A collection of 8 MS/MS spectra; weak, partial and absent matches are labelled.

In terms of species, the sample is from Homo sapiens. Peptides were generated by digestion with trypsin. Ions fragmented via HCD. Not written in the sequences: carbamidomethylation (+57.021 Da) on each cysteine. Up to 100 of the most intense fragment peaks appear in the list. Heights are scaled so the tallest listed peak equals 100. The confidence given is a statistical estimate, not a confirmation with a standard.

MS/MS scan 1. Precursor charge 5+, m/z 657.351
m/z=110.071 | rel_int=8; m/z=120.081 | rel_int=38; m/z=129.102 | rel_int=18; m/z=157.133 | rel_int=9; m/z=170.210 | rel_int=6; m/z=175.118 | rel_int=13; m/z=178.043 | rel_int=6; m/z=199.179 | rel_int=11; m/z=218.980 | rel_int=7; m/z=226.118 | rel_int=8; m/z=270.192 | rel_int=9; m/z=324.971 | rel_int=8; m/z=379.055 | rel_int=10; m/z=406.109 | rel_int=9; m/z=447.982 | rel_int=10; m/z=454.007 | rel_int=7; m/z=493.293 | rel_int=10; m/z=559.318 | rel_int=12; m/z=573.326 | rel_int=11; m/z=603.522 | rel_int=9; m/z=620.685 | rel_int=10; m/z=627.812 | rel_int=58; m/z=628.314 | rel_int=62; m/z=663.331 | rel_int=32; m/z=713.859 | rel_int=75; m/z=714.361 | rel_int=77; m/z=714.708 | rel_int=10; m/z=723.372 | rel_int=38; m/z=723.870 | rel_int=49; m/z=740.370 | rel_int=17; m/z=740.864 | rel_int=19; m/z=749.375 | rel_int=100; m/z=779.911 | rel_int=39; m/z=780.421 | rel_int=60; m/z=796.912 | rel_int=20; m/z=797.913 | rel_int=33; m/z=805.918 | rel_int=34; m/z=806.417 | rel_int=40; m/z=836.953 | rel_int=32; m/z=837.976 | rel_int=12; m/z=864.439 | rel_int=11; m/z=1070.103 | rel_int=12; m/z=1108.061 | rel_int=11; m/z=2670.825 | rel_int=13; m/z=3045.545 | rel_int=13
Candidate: LRKLDEQQEFSAIILATAGLQRMGWHNR selected as M+1 (prob. 0.90)
PTMs: none | Molecular formula: C144H233N45O41S | Explained intensity: 67% | Bonds covered: 10 of 27 | Precursor neutral mass: 3281.719 Da (M+1 peak)
Interpreted peaks: y1 = 175.118, y10²⁺ = 627.812, y11²⁺ = 663.331, y12²⁺ = 713.859, y13²⁺ = 749.375, y14²⁺ = 805.918, y19³⁺ = 714.708, b2 = 270.192, b12²⁺ = 723.372, b13²⁺ = 779.911, y13-H2O²⁺ = 740.370, y13-NH3²⁺ = 740.864, y14-H2O²⁺ = 796.912, b12-H2O²⁺ = 714.361, imm H = 110.071, imm F = 120.081, y10²⁺ 13C = 628.314, b12²⁺ 13C = 723.870, y14²⁺ 13C = 806.417

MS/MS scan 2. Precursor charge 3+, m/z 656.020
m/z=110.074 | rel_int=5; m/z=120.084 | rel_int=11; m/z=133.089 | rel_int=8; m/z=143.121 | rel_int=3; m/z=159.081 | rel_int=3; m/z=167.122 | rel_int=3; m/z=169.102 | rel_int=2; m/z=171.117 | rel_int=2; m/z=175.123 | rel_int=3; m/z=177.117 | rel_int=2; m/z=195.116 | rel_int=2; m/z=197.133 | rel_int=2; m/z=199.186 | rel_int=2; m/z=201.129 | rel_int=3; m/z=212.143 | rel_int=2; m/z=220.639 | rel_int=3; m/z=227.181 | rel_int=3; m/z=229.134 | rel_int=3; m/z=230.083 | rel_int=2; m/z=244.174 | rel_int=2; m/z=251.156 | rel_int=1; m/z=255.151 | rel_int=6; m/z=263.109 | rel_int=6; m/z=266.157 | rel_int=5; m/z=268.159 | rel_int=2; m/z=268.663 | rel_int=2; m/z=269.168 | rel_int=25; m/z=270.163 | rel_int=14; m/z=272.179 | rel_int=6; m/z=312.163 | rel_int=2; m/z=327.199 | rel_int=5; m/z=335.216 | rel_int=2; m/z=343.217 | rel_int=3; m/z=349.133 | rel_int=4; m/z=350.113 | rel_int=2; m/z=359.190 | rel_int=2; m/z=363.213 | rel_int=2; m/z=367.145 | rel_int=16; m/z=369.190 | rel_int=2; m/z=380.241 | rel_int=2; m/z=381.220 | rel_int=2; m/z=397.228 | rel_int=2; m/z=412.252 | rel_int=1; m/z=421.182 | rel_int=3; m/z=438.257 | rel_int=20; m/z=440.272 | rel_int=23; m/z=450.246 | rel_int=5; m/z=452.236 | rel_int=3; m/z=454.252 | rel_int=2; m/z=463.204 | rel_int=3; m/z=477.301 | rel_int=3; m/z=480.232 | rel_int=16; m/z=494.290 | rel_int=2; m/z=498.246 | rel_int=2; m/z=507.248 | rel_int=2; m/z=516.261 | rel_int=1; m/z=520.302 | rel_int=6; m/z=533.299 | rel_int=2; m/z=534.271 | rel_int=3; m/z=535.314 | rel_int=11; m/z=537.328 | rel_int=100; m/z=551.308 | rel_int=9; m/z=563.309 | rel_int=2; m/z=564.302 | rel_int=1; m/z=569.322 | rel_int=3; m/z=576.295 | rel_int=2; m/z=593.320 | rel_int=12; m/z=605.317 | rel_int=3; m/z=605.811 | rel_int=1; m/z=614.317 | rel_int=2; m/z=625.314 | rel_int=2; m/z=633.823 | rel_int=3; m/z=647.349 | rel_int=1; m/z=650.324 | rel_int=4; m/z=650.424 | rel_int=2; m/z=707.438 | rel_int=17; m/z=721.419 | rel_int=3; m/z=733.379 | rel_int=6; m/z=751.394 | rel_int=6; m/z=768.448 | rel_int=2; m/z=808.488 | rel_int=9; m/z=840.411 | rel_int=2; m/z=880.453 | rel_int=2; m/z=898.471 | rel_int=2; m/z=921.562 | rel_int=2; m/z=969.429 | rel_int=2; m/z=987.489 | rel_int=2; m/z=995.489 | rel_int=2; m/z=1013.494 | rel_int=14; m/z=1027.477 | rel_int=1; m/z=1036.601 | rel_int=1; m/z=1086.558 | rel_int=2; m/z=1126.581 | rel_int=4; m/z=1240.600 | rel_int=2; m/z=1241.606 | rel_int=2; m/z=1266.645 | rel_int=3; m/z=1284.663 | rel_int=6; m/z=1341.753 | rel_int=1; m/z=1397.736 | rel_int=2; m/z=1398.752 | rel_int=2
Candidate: LGRFPEAFSSIHYKGTR (prob. 0.60)
Precursor neutral mass: 1965.038 Da
Interpreted peaks: y11 = 1266.645, y11²⁺ = 633.823, y15²⁺ = 898.471, y9-NH3²⁺ = 516.261, y11-NH3²⁺ = 625.314, b4-NH3²⁺ = 229.134, b9-H2O = 987.489

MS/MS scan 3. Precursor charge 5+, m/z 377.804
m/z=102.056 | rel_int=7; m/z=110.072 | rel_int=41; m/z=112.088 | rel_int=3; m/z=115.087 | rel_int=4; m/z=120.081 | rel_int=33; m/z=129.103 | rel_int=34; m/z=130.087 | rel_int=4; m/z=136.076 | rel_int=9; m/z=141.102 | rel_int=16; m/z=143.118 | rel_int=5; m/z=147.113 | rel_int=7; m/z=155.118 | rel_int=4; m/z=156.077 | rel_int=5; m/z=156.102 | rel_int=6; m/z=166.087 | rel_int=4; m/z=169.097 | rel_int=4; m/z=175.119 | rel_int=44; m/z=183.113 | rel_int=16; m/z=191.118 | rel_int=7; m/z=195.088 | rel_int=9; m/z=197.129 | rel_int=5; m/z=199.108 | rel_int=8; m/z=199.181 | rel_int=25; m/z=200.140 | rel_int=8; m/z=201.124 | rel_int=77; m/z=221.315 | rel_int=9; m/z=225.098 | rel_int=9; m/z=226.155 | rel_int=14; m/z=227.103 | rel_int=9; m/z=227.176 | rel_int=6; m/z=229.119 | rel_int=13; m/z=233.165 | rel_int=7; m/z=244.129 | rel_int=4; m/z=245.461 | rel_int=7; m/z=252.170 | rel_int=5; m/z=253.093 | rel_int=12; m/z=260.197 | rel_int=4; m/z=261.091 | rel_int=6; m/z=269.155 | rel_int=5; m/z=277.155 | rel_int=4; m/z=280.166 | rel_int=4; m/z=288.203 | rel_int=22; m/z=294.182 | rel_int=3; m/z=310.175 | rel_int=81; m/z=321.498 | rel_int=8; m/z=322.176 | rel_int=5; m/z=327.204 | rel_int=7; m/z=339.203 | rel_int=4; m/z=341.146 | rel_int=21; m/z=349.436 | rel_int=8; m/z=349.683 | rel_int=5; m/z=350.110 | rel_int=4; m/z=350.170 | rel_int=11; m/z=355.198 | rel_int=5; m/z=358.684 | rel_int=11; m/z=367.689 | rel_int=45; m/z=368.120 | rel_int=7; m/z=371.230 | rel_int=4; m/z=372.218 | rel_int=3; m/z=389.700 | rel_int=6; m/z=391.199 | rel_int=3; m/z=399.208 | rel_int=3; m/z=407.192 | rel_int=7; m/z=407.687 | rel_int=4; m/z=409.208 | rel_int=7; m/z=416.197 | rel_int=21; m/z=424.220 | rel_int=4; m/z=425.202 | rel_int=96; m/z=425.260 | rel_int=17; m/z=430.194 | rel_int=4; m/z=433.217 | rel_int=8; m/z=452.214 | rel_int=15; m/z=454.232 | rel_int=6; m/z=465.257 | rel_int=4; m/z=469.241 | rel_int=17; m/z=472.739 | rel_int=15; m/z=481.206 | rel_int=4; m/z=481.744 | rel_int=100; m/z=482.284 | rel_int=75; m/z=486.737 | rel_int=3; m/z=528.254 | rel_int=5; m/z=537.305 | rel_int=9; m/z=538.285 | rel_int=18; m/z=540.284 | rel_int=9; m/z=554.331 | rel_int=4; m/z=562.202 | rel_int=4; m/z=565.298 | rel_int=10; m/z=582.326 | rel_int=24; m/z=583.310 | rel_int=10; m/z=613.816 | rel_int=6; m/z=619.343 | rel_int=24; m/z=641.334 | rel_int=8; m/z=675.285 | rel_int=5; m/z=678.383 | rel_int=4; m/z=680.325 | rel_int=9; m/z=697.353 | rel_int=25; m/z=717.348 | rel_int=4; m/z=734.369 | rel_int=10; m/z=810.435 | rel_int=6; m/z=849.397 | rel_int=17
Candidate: DLKPENILLDDHGHIR (prob. 0.99)
PTMs: none | Molecular formula: C82H133N25O26 | Explained intensity: 70% | Bonds covered: 12 of 15 | Precursor neutral mass: 1883.984 Da
Interpreted peaks: y1 = 175.119, y2 = 288.203, y3 = 425.260, y4 = 482.284, y5 = 619.343, y5²⁺ = 310.175, y6 = 734.369, y6²⁺ = 367.689, y6³⁺ = 245.461, y7 = 849.397, y7²⁺ = 425.202, y8²⁺ = 481.744, y8³⁺ = 321.498, y9²⁺ = 538.285, b2 = 229.119, b5 = 583.310, b6 = 697.353, b7 = 810.435, y4-NH3 = 465.257, y6-NH3 = 717.348, y6-H2O²⁺ = 358.684, y7-H2O²⁺ = 416.197, y8-H2O²⁺ = 472.739, b3-H2O = 339.203, b5-H2O = 565.298, b6-NH3 = 680.325, a2 = 201.124, int HG = 195.088, int PE-CO = 199.108, int IL-CO = 199.181, int DH-CO = 225.098, int KP = 226.155, int PE = 227.103, int IL = 227.176, int DH = 253.093, int PEN = 341.146, int KPE = 355.198, int DDH = 368.120, int PENI = 454.232, int KPEN = 469.241, int LDDH = 481.206, imm E = 102.056, imm H = 110.072, imm R-NH3 = 112.088

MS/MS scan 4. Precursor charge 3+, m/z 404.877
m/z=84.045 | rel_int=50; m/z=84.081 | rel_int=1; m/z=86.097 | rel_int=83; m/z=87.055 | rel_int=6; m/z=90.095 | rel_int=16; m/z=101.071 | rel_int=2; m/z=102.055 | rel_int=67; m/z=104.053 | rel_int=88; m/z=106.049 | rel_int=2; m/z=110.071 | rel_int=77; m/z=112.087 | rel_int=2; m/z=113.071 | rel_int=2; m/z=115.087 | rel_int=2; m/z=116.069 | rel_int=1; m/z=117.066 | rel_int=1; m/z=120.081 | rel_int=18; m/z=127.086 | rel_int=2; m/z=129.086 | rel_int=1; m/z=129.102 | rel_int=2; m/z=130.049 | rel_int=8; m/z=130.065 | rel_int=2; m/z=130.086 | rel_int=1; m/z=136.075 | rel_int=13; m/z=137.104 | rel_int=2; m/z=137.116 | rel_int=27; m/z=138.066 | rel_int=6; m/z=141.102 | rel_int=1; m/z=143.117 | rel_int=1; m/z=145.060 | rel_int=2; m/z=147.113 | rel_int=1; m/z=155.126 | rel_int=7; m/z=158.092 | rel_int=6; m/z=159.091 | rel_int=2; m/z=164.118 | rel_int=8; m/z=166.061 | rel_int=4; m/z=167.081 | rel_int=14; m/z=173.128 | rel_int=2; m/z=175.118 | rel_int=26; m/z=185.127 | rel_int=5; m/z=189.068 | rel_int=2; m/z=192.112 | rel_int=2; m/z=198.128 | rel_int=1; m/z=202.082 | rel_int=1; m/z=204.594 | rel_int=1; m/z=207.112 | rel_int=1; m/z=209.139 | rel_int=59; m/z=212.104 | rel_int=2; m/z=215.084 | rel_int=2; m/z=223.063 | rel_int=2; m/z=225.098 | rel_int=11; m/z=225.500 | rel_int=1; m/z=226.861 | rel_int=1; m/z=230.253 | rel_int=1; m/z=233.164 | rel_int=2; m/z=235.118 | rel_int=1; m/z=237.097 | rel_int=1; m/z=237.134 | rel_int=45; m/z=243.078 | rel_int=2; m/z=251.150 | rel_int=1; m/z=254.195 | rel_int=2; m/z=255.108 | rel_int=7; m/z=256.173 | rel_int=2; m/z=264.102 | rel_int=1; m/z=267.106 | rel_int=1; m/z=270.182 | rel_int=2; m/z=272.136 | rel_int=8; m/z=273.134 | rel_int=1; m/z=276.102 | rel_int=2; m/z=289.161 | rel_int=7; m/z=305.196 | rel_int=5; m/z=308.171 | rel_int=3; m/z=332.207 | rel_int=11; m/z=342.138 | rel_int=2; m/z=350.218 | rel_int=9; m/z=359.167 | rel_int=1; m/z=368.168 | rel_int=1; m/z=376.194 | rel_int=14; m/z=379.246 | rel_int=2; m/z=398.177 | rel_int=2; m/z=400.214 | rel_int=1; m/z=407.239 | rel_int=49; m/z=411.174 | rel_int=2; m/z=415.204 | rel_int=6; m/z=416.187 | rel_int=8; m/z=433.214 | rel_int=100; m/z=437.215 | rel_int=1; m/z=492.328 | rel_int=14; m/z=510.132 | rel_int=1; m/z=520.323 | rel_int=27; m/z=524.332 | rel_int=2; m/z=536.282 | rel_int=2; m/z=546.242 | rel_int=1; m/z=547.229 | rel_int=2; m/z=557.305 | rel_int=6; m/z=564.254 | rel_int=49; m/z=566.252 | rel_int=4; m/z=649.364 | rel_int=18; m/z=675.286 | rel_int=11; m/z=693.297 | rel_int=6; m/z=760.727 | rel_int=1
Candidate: HVIGLQ(+0.98)MGSNR (prob. 0.99)
PTMs: deamidation on Q6 | Molecular formula: C50H85N17O16S | Explained intensity: 68% | Bonds covered: 9 of 10 | Precursor neutral mass: 1211.609 Da
Interpreted peaks: y1 = 175.118, y2 = 289.161, y3 = 376.194, y4 = 433.214, y5 = 564.254, y6 = 693.297, b2 = 237.134, b3 = 350.218, b4 = 407.239, b5 = 520.323, b6 = 649.364, y1-NH3 = 158.092, y2-NH3 = 272.136, y3-NH3 = 359.167, y4-H2O = 415.204, y4-NH3 = 416.187, y5-H2O = 546.242, y5-NH3 = 547.229, y6-H2O = 675.286, b3-H2O = 332.207, a2 = 209.139, a4 = 379.246, a5 = 492.328, int GS-CO = 117.066, int GS = 145.060, int MG = 189.068, int SN = 202.082, int VIG = 270.182, int MGS = 276.102, imm L/I = 86.097, imm N = 87.055, imm M = 104.053, imm H = 110.071, imm R-NH3 = 112.087

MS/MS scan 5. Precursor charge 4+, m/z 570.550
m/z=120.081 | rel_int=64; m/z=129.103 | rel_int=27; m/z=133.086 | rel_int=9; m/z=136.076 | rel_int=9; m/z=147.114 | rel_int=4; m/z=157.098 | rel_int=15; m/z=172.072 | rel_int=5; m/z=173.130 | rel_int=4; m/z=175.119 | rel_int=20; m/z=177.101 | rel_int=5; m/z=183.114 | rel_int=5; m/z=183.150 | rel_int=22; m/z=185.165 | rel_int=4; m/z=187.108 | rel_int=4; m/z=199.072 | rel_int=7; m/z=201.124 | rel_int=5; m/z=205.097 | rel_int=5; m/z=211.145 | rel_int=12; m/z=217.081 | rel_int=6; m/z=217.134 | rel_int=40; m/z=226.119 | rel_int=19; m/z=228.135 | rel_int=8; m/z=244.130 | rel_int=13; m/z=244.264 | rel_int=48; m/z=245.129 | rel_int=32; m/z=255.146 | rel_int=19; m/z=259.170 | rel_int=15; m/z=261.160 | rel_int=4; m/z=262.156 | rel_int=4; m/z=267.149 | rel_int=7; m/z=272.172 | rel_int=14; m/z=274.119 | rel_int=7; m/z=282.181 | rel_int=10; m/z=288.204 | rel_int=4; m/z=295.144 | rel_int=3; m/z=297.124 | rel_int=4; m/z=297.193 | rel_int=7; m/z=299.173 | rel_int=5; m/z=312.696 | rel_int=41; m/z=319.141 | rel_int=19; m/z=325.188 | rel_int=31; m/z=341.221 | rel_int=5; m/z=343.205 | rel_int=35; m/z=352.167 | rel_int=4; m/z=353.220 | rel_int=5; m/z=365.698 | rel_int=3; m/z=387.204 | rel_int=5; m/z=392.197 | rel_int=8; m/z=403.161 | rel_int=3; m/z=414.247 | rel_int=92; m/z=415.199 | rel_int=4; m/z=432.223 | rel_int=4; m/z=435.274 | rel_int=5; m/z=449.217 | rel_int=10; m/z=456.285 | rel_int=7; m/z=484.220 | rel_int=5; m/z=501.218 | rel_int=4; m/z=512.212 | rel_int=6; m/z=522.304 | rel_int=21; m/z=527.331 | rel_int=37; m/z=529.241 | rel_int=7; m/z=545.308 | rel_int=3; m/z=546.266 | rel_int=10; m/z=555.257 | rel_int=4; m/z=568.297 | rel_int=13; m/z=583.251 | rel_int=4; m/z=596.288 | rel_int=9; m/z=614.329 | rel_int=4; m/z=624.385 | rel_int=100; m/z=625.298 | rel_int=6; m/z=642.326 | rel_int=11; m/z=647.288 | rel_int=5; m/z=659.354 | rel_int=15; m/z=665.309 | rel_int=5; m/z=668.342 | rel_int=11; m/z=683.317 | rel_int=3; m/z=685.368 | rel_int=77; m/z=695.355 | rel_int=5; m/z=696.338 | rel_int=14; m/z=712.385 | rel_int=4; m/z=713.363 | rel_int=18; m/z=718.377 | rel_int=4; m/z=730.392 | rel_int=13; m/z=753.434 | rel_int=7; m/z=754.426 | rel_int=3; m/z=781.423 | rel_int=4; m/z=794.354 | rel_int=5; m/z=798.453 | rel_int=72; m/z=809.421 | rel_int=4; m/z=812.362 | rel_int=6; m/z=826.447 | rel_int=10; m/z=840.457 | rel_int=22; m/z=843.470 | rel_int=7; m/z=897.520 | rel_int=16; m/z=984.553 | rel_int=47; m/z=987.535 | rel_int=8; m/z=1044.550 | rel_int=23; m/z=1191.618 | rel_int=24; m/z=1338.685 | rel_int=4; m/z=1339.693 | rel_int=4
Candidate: NGFLNLALPFFGFSEPLAAPR selected as M+1 (prob. 0.90)
PTMs: none | Molecular formula: C110H160N26O27 | Explained intensity: 56% | Bonds covered: 18 of 20 | Precursor neutral mass: 2278.171 Da (M+1 peak)
Interpreted peaks: y1 = 175.119, y2 = 272.172, y4 = 414.247, y5 = 527.331, y6 = 624.385, y6²⁺ = 312.696, y7 = 753.434, y8 = 840.457, y9 = 987.535, y10 = 1044.550, y11 = 1191.618, y12 = 1338.685, y13²⁺ = 718.377, b2 = 172.072, b3 = 319.141, b4 = 432.223, b5 = 546.266, b6 = 659.354, b7 = 730.392, b8 = 843.470, y2-NH3 = 255.146, b4-NH3 = 415.199, b5-NH3 = 529.241, b6-NH3 = 642.326, b7-H2O = 712.385, b7-NH3 = 713.363, b8-NH3 = 826.447, int LP-CO = 183.150, int SE-H2O = 199.072, int GF = 205.097, int LP = 211.145, int SE = 217.081, int PF-CO = 217.134, int LN = 228.135, int PF = 245.129, int FL = 261.160, int FF-CO = 267.149, int ALP = 282.181, int FF = 295.144, int NLA = 299.173, int LNL = 341.221, int FFG = 352.167, int PLAA = 353.220, int PFF = 392.197, int PFFG = 449.217, int PFFGF = 596.288, int PFFGFS = 683.317, imm F = 120.081, y12 13C = 1339.693

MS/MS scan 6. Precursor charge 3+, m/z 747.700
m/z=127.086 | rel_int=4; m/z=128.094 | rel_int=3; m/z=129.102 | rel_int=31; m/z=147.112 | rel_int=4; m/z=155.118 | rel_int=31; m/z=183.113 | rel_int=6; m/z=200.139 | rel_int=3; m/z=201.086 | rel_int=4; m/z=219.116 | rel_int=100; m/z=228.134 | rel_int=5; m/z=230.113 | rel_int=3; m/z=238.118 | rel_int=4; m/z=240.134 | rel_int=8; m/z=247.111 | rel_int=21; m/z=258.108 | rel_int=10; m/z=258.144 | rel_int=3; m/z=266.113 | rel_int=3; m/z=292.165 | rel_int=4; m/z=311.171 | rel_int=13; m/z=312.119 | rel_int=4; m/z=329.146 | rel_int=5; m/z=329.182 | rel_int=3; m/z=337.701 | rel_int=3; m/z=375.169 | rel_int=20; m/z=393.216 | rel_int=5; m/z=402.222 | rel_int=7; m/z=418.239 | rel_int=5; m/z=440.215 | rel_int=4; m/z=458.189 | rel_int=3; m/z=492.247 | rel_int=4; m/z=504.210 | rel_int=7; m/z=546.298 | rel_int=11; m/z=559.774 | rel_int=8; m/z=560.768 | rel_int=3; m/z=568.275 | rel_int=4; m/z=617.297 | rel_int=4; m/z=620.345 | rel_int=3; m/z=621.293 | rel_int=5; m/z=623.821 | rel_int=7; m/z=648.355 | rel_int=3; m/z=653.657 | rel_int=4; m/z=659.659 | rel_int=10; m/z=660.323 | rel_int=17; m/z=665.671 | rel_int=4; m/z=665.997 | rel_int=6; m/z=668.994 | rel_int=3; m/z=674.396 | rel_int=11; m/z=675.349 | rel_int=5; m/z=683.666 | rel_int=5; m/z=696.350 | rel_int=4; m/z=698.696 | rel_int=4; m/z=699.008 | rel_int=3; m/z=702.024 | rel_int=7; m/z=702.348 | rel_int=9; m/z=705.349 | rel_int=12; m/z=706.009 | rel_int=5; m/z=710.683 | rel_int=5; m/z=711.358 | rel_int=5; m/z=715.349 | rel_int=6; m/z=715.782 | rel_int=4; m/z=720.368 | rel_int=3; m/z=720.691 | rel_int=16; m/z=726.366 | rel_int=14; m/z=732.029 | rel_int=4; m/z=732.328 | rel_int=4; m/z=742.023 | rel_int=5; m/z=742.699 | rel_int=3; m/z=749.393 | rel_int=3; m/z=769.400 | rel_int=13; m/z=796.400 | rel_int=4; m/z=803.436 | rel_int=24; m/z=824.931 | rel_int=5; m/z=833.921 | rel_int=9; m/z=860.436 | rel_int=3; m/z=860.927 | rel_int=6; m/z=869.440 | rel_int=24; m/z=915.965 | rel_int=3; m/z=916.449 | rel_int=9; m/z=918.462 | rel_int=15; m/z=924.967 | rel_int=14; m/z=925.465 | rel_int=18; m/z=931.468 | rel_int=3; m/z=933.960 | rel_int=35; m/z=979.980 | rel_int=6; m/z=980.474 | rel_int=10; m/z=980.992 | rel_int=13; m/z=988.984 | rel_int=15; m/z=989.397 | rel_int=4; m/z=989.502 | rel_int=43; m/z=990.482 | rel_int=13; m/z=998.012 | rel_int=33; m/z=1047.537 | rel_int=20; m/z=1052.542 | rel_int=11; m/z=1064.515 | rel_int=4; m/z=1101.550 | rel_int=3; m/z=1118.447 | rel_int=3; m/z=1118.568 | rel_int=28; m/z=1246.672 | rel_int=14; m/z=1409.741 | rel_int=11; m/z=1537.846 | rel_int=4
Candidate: M(+15.99)VQEAEKYKAEDEKQRDK (prob. 0.99)
PTMs: oxidation on M1 | Molecular formula: C93H153N27O35S | Explained intensity: 52% | Bonds covered: 15 of 17 | Precursor neutral mass: 2240.078 Da
Interpreted peaks: y1 = 147.112, y3 = 418.239, y4 = 546.298, y5 = 674.396, y5²⁺ = 337.701, y6 = 803.436, y6²⁺ = 402.222, y7 = 918.462, y9²⁺ = 559.774, y10²⁺ = 623.821, y11²⁺ = 705.349, y12²⁺ = 769.400, y13²⁺ = 833.921, y14²⁺ = 869.440, y15²⁺ = 933.960, b2 = 247.111, b3 = 375.169, b4 = 504.210, b16²⁺ = 990.482, y1-H2O = 129.102, y6-H2O²⁺ = 393.216, y11-H2O²⁺ = 696.350, y14-H2O²⁺ = 860.436, y14-NH3²⁺ = 860.927, y16-H2O²⁺ = 988.984, b2-CH4SO = 183.113, b3-CH4SO = 311.171, b4-CH4SO = 440.215, a2 = 219.116, prec-CH4SO³⁺ = 726.366, prec-NH3³⁺ = 742.023, int KA = 200.139, int EA = 201.086, int VQ = 228.134, int QE-CO = 230.113, int EK-H2O = 240.134, int QE = 258.108, int EK = 258.144, int KY = 292.165, int QEA = 329.146, int AEK = 329.182, int QEAE = 458.189, int AEKY = 492.247

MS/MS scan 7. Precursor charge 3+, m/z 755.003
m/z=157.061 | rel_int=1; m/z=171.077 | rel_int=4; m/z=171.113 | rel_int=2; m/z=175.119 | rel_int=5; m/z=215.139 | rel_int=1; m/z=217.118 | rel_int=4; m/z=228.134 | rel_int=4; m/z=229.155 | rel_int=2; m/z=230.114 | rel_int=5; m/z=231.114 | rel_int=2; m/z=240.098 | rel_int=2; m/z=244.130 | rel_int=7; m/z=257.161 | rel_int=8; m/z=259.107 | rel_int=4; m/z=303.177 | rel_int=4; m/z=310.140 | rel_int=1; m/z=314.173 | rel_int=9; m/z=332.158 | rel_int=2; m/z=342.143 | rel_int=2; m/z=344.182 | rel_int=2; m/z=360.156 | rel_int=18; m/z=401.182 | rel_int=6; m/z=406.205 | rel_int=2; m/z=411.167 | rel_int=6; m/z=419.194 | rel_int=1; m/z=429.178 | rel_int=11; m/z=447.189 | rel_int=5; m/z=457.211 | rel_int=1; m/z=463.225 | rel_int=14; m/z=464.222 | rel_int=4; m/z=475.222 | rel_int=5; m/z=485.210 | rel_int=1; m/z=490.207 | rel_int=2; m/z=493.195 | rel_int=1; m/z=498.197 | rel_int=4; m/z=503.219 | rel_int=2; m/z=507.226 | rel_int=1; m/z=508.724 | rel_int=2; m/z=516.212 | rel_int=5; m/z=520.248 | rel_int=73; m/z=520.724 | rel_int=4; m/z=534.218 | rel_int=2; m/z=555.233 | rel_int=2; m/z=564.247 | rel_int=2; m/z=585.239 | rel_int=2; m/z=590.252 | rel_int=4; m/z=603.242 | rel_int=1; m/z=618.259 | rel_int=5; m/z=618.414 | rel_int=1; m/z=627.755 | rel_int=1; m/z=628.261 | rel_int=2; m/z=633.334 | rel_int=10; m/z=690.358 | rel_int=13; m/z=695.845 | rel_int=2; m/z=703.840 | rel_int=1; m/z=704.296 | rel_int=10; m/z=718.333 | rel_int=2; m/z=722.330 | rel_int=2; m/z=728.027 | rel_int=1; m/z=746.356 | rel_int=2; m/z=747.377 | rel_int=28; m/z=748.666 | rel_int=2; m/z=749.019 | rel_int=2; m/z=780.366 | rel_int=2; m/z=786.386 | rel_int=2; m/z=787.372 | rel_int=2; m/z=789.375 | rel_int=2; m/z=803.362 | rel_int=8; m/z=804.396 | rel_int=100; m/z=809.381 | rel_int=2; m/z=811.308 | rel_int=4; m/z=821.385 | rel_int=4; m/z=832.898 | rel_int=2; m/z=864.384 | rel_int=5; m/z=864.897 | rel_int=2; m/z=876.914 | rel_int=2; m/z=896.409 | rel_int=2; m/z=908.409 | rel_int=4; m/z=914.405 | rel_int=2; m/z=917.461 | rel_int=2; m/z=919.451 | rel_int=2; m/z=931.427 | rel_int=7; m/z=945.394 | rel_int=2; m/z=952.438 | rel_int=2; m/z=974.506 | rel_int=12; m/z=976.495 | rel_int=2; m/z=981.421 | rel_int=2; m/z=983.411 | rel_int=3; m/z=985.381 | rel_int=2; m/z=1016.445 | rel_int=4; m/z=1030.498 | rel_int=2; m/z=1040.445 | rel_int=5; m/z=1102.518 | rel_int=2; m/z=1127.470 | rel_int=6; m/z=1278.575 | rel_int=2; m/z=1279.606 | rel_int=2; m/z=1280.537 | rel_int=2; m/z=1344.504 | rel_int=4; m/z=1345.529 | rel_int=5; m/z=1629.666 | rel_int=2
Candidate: Q(+0.98)FTSSSSMKGSCGIGGGIGGGSSR (prob. 0.85); else QFTSSSSMKGSCGIGGGIGGGSSR selected as M+1 (prob. 0.05)
PTMs: deamidation on Q1 | Molecular formula: C89H147N29O36S2 | Explained intensity: 55% | Bonds covered: 11 of 23 | Precursor neutral mass: 2261.987 Da
Interpreted peaks for the leading candidate: y1 = 175.119, y4 = 406.205, y5 = 463.225, y6 = 520.248, y7 = 633.334, y8 = 690.358, y9 = 747.377, y10 = 804.396, y12 = 974.506, y15 = 1278.575, y16²⁺ = 703.840, y3-NH3 = 332.158, y6-NH3 = 503.219, y10-H2O = 786.386, y10-NH3 = 787.372, b2-H2O = 259.107, b3-H2O = 360.156, b4-H2O = 447.189, b5-H2O = 534.218, int GI = 171.113, int GIG = 228.134

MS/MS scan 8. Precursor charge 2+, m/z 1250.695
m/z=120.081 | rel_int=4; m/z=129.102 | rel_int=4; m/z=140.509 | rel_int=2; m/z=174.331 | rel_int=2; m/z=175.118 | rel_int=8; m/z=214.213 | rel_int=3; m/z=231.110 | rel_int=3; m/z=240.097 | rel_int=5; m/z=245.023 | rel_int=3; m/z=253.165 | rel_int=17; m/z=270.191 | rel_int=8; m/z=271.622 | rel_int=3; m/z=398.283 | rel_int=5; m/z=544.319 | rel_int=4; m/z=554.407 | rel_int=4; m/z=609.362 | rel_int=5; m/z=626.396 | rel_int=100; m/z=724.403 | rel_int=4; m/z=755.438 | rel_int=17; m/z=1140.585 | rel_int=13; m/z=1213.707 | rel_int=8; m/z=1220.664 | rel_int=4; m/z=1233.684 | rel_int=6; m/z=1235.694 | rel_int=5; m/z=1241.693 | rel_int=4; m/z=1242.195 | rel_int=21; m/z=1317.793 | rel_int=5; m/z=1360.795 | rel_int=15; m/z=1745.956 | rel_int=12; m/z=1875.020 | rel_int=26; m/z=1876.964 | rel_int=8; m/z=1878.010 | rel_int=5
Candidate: LRKLDEQQEFSAIILATAGLQR (prob. 0.90)
PTMs: none | Molecular formula: C110H186N32O34 | Explained intensity: 80% | Bonds covered: 8 of 21 | Precursor neutral mass: 2499.375 Da
Interpreted peaks: y1 = 175.118, y5 = 544.319, y12 = 1213.707, y13 = 1360.795, y16 = 1745.956, y17 = 1875.020, b2 = 270.191, b3 = 398.283, b5 = 626.396, b6 = 755.438, b9 = 1140.585, b2-NH3 = 253.165, b5-NH3 = 609.362, prec-H2O²⁺ = 1241.693, prec-NH3²⁺ = 1242.195, imm F = 120.081